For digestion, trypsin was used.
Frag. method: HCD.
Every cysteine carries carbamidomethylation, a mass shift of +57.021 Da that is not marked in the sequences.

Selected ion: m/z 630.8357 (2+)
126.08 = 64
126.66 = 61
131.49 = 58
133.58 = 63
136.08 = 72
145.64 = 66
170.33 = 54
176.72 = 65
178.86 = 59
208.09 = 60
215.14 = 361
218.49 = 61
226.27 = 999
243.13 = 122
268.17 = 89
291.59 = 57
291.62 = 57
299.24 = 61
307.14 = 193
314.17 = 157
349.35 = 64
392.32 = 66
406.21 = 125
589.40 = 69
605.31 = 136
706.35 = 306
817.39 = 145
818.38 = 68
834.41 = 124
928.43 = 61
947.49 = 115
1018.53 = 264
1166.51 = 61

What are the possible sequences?
ELALQTAQVCK
Conf.: 0.99
Runners-up: nothing close

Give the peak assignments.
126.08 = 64 [?]
126.66 = 61 [?]
131.49 = 58 [?]
133.58 = 63 [?]
136.08 = 72 [?]
145.64 = 66 [?]
170.33 = 54 [?]
176.72 = 65 [?]
178.86 = 59 [?]
208.09 = 60 [?]
215.14 = 361 [a2]
218.49 = 61 [?]
226.27 = 999 [?]
243.13 = 122 [b2]
268.17 = 89 [?]
291.59 = 57 [?]
291.62 = 57 [?]
299.24 = 61 [?]
307.14 = 193 [y2]
314.17 = 157 [b3]
349.35 = 64 [?]
392.32 = 66 [?]
406.21 = 125 [y3]
589.40 = 69 [?]
605.31 = 136 [y5]
706.35 = 306 [y6]
817.39 = 145 [y7-NH3]
818.38 = 68 [?]
834.41 = 124 [y7]
928.43 = 61 [?]
947.49 = 115 [y8]
1018.53 = 264 [y9]
1166.51 = 61 [?]

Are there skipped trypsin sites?
None present.

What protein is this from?
RNA helicase (CHLRE_04g223850v5, A8IT25, Chlamydomonas reinhardtii), residues 110 to 120.

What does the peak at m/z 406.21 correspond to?
The peak at m/z 406.21 belongs to y3, i.e. the last 3 residues (VCK), charge 1+.

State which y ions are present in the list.
y2, y3, y5, y6, y7, y8 and y9.